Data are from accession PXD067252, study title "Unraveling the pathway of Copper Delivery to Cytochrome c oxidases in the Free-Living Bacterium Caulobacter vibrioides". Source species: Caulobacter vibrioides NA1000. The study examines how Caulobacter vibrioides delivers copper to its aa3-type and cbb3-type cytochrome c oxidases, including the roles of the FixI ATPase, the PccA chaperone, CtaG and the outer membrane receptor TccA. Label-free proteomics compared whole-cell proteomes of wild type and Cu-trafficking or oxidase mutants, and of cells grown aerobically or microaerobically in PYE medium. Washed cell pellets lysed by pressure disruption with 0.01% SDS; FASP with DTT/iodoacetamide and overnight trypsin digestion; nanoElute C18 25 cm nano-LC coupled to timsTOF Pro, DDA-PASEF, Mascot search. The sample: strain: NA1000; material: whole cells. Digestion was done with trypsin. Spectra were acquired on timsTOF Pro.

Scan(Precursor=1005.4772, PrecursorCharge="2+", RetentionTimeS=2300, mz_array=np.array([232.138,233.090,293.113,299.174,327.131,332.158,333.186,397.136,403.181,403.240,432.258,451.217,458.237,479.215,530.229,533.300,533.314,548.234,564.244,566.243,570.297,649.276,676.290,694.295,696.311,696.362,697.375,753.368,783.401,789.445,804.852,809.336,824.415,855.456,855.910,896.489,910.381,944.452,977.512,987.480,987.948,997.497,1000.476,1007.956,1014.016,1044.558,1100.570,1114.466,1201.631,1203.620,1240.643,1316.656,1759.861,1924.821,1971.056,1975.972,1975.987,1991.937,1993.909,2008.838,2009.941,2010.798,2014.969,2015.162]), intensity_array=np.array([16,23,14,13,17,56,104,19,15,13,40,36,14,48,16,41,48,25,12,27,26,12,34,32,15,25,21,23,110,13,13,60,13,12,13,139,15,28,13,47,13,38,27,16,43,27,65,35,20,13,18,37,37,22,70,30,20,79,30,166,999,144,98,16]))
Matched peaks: [(232.138, "y2 +GR"), (333.186, "y3 +T"), (432.258, "y4 +V"), (533.300, "y5 +T"), (696.362, "y6 +Y"), (783.401, "y7 +S"), (896.489, "y8 +L"), (1100.570, "y10 +GF"), (1201.631, "y11 +T"), (1316.656, "y12 +D"), (1759.861, "y16"), (479.215, "b4"), (566.243, "b5 +S"), (694.295, "b6 +Q"), (809.336, "b7 +D"), (910.381, "b8 +T"), (1114.466, "b10 +GF"), (233.090, "b2-H2O"), (332.158, "b3-H2O"), (548.234, "b5-H2O"), (676.290, "b6-H2O"), (451.217, "a4"), (2009.941, "precursor"), (403.181, "int(SVES)")]
Sequences that fit: {"YSVESQDTGFLSYTVTGR": "near certain"}
Calculated monoisotopic mass: 2008.9378 Da
Precursor error: +1.0 ppm
Matched intensity: 61%
Bonds covered: 13 of 17
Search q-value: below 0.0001
Species: Caulobacter vibrioides
Measured neutral mass: 2008.940 Da
Residues the ladder does not order: Y1-S2, V3-E4, G9-F10, G17-R18